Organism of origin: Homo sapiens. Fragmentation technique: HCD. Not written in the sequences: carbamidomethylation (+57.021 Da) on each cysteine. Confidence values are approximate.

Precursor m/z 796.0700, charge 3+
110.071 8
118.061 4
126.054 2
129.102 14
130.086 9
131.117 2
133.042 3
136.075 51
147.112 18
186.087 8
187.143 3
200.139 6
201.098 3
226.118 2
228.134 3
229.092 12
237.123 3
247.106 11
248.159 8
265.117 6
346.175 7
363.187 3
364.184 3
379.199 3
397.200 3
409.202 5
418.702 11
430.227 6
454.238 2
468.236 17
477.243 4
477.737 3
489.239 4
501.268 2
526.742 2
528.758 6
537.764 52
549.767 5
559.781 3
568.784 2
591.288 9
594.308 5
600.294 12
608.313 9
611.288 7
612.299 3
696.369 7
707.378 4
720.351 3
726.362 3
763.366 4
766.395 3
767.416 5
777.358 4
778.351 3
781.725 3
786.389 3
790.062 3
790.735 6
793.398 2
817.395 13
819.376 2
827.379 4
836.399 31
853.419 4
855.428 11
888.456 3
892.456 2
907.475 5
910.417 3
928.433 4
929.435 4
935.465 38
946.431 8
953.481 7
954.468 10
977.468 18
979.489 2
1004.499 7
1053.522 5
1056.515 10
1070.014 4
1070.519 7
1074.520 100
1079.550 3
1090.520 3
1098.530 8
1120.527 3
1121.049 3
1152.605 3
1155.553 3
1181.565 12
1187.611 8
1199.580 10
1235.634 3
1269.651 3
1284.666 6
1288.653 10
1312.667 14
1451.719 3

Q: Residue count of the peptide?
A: Peptide length = 20 residues.

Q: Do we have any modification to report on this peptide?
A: Yes, specifically carbamylation on the N-terminus.

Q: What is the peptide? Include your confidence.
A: [+43.0058]-GQPREPQVYTLPPSREEMTK (90%)

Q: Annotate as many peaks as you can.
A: 1074.52 (y9); 537.76 (y9^2); 136.08 (immonium Y); 935.47 (b8); 836.40 (b7); 147.11 (y1); 977.47 (y8); 468.24 (b8^2); 1312.67 (b11); 129.10 (y1-18); 1181.57 (b10-18); 229.09 (b2); 600.29 (b10^2); 247.11 (internal-YT-18); 418.70 (b7^2); 1199.58 (b10); 1288.65 (y11); 1056.52 (y9-18); 130.09 (y1-17); 608.31 (internal-PREPQ); 591.29 (b10-18^2); 1098.53 (b9); 1187.61 (y10); 248.16 (y2); 611.29 (b5); 346.18 (internal-VYT-18); 1070.52 (b18^2 isotope); 1004.50 (b17^2); 265.12 (internal-YT); 200.14 (internal-QV-28); 1284.67 (a11); 528.76 (y9-18^2); 594.31 (y10^2); 907.48 (a8); 549.77 (b9^2); 489.24 (y8^2); 707.38 (internal-PREPQV); 1070.01 (b18^2); 726.36 (y12^2); 1451.72 (y12); 237.12 (internal-YT-28); 790.06 (precursor-18^3); 228.13 (internal-QV); 888.46 (y15^2); 364.18 (internal-VYT); 1079.55 (y18^2); 201.10 (a2); 397.20 (y6^2); 379.20 (y3); 1120.53 (b19^2); 226.12 (internal-QP); 819.38 (b7-17)